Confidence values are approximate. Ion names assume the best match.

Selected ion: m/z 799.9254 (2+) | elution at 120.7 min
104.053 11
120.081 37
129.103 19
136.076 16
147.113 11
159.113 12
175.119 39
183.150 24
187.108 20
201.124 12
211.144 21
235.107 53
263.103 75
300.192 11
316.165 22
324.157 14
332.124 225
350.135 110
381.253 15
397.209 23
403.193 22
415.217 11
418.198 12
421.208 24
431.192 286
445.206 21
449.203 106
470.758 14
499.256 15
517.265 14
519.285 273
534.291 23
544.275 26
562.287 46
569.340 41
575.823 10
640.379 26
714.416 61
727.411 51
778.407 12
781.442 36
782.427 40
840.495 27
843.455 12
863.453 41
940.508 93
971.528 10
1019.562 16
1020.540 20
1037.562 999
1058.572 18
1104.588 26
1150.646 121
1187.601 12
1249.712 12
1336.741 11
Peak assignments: 175.119 y1 +R | 714.416 y6 | 843.455 y7 +E | 940.508 y8 +P | 470.758 y8++ | 1037.562 y9 +P | 519.285 y9++ | 1150.646 y10 +L | 575.823 y10++ | 1249.712 y11 +V | 1336.741 y12 +S | 263.103 b2 +DF | 350.135 b3 +S | 449.203 b4 +V | 562.287 b5 +L | 1020.540 y9-NH3 | 332.124 b3-H2O | 431.192 b4-H2O | 544.275 b5-H2O | 235.107 a2 | 421.208 a4 | 534.291 a5 | 159.113 internal SV-CO | 183.150 internal LP-CO | 187.108 internal SV | 211.144 internal LP | 300.192 internal SVL | 324.157 internal PPE | 120.081 F immonium
Best hit: DFSVLPPEPTLLDR
Match confidence: 0.99
Mods: none
Theoretical neutral mass: 1597.8352 Da
Error: +0.7 ppm
Share of listed intensity explained: 83%
Another precursor seems to contribute: SGKPVVVATQMLESMISAPVPTR/3 at m/z 800.10, with 569.340 y5 | 640.379 y6 | 727.411 y7 | 840.495 y8 | 971.528 y9 | 1058.572 y10 | 1187.601 y11

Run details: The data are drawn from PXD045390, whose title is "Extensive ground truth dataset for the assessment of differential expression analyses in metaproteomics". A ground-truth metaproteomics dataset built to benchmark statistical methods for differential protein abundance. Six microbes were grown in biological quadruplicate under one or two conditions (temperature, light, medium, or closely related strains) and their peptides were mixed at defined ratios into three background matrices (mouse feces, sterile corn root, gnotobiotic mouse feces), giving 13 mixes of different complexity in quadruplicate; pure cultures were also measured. Digested with trypsin. Spectra were acquired by HCD fragmentation; the instrument was Orbitrap Exploris 480.